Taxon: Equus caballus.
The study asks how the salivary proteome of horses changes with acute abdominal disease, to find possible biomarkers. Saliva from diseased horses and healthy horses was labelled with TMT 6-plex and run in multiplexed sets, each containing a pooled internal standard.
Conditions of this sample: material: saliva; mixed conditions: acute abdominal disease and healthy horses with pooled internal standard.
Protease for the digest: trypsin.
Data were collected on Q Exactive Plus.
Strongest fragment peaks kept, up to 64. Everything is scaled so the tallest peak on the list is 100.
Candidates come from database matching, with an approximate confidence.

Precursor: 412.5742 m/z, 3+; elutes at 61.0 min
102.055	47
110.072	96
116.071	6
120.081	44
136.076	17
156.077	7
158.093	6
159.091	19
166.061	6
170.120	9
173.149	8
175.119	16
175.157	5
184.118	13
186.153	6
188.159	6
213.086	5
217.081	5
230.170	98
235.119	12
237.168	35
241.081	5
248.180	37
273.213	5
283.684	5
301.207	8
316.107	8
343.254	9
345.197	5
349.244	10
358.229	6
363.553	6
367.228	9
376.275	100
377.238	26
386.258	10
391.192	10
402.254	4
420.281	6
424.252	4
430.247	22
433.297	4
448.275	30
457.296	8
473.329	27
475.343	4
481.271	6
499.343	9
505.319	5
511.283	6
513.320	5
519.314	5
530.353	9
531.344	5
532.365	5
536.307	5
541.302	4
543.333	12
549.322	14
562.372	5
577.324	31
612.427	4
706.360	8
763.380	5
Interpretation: (tmt)-FAEEGPK(tmt)
Est. probability: 98%
Modified residues: a TMT 6/10/11-plex tag on the N-terminus and a TMT 6/10/11-plex tag on K7
Calculated monoisotopic mass: 1234.6963 Da
Explained intensity: 53%
Backbone bonds with an ion: 6 of 6
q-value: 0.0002
Source protein: Albumin (ALB, P35747)
Position in protein: 591-597
Taxon: Equus caballus
Ion assignments:
* 376.28 = y1
* 473.33 = y2
* 237.17 = y2^2
* 530.35 = y3
* 430.25 = y6^2
* 377.24 = b1
* 448.28 = b2
* 577.32 = b3
* 706.36 = b4
* 763.38 = b5
* 513.32 = y3-17
* 349.24 = a1
* 420.28 = a2
* 549.32 = a3
* 102.06 = imm(E)
* 120.08 = imm(F)
* 230.17 = tag ion